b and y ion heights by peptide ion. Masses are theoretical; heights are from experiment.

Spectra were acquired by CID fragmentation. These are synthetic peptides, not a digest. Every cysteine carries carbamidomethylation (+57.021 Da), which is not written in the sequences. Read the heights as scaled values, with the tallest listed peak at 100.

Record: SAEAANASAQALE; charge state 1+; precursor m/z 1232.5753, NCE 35
544.236	1	b6
615.273	9	b7
618.309	3	y6
689.346	4	y7
702.305	7	b8
773.342	12	b9
803.389	7	y8
874.427	4	y9
901.401	26	b10
945.464	5	y10
972.438	71	b11
1074.506	4	y11
1085.522	100	b12

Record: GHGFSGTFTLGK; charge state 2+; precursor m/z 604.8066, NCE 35
195.088	26	b2
204.134	5	y2
252.109	10	b3
317.218	4	y3
399.178	9	b4
418.266	5	y4
486.210	8	b5
543.231	2	b6
565.334	4	y5
576.296	7	y11(2+)
644.279	2	b7
666.382	2	y6
723.404	16	y7
791.347	7	b8
810.436	35	y8
892.395	4	b9
957.504	21	y9
1005.479	10	b10
1014.525	100	y10
1062.500	3	b11

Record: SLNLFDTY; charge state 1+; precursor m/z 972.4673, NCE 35
315.166	4	b3
428.250	10	b4
545.224	6	y4
575.319	21	b5
658.308	6	y5
690.346	16	b6
772.351	8	y6
791.393	100	b7

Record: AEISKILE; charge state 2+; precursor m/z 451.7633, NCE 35
148.060	5	y1
201.087	32	b2
261.145	4	y2
314.171	7	b3
351.723	6	y6(2+)
374.229	2	y3
378.237	2	b7(2+)
401.203	2	b4
416.245	2	y7(2+)
502.324	4	y4
529.298	2	b5
589.356	28	y5
642.382	100	b6
702.440	59	y6
755.466	14	b7

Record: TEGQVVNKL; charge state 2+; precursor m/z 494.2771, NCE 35
231.098	38	b2
260.197	12	y2
288.119	5	b3
350.721	2	y6(2+)
374.240	31	y3
379.232	16	y7(2+)
416.178	15	b4
428.730	48	b8(2+)
443.753	4	y8(2+)
473.308	42	y4
515.246	20	b5
572.377	24	y5
614.314	22	b6
700.435	6	y6
728.357	13	b7
757.457	100	y7
856.452	10	b8
886.499	1	y8

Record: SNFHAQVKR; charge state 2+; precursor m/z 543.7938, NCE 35
175.119	52	y1
202.082	14	b2
243.608	7	b4(2+)
301.193	7	y5(2+)
303.214	24	y2
343.156	7	b6(2+)
349.151	7	b3
369.722	76	y6(2+)
392.690	3	b7(2+)
402.282	28	y3
443.256	97	y7(2+)
486.210	76	b4
500.278	59	y8(2+)
530.341	66	y4
557.247	24	b5
601.378	100	y5
685.305	21	b6
738.437	69	y6
784.374	28	b7
885.505	59	y7
912.469	38	b8

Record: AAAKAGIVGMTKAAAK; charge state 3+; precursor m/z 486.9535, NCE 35
147.113	10	y1
218.150	5	y2
244.663	10	y5(2+)
295.187	10	y6(2+)
341.716	33	b8(2+)
342.214	14	b4
360.224	33	y4
370.227	10	b9(2+)
389.218	62	y8(2+)
413.251	14	b5
435.747	10	b10(2+)
438.752	43	y9(2+)
470.272	38	b6
495.294	10	y10(2+)
523.805	24	y11(2+)
550.318	19	b12(2+)
559.324	67	y12(2+)
583.356	76	b7
585.837	29	b13(2+)
589.367	62	y6
621.355	19	b14(2+)
623.371	38	y13(2+)
656.874	38	b15(2+)
658.890	100	y14(2+)
682.425	24	b8
694.408	19	y15(2+)
720.407	14	y7
739.446	24	b9
777.429	52	y8
870.487	10	b10
876.497	10	y9
971.534	5	b11

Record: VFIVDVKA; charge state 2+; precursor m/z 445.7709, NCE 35
218.150	3	y2
247.144	56	b2
317.218	15	y3
322.703	3	y6(2+)
360.228	19	b3
396.237	2	y7(2+)
401.247	18	b7(2+)
432.245	12	y4
459.297	5	b4
531.314	34	y5
574.324	12	b5
644.398	100	y6
673.392	6	b6
791.466	5	y7
801.487	3	b7

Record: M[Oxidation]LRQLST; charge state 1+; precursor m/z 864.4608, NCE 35
320.182	3	y3
417.228	9	b3
545.286	3	b4
604.341	15	y5
658.370	16	b5
717.425	28	y6
745.403	100	b6